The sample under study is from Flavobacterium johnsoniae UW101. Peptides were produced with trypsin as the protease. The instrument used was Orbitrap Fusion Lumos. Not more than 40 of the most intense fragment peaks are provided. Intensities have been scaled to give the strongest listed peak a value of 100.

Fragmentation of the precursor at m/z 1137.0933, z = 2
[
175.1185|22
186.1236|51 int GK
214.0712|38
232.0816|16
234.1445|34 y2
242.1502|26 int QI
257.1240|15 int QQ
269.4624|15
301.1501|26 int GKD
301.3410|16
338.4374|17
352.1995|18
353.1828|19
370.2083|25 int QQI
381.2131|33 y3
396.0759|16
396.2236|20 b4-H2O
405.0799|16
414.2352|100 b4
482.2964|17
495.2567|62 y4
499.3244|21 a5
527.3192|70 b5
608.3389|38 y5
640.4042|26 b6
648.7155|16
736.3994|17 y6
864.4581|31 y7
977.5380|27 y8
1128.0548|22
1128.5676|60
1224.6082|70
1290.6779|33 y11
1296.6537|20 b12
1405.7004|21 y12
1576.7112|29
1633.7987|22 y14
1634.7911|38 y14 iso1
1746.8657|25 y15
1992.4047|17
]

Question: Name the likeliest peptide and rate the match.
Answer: {"IGKDIINNDGQQIQQLNFSK": "confident"}